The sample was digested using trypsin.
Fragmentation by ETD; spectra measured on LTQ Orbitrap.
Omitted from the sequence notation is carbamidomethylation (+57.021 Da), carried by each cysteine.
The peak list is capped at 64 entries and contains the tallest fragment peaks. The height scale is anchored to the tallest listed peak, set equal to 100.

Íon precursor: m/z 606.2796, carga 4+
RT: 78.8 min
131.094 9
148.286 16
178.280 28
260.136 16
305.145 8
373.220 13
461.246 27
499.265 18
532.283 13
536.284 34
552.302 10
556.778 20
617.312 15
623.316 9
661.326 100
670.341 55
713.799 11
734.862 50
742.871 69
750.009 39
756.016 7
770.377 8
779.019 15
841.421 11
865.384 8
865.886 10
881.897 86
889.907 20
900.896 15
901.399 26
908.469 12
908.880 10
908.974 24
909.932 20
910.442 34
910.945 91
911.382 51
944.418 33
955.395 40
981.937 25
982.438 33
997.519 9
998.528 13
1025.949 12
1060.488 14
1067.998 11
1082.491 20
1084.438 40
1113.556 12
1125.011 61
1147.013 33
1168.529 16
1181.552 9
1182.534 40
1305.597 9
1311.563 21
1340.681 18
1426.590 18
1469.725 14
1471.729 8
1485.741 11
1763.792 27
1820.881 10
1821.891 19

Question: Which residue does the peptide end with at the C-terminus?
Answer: Lysine (K)

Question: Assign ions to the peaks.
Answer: c6 661.33, z14++ 881.90, z11++ 670.34, z12++ 734.86, c9 1084.44, c8 955.40, z18+++ 750.01, z4 536.28, z16++ M+1 982.44, c16++ 944.42, c19++ 1147.01, z14+H 1763.79, c4 461.25, c15++ M+1 901.40, z16++ 981.94, c11 1311.56, z9++ 556.78, c18++ 1082.49, z11+H 1340.68, c12 1426.59, z8++ 499.27, z2 260.14, z19+++ 779.02, c15++ 900.90, z12+H 1469.73, z8+H 998.53, z3 373.22, c5 532.28, c17++ 1025.95, z9+H 1113.56, c12++ 713.80, z7 841.42, y4 552.30, c14++ M+1 865.89, z1 131.09, z5 623.32, z8 997.52, c3 305.15, c14++ 865.38

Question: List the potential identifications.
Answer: ASERAEM(+15.99)M(+15.99)ELNDRFASYIEK, probability 99%

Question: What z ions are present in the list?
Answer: z1, z2, z3, z4, z5, z7, z8, z9, z11, z12, z14, z16, z18 and z19.

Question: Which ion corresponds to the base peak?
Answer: Ion: c6. m/z: 661.326. Corresponds to the first 6 residues (ASERAE), charge 1+.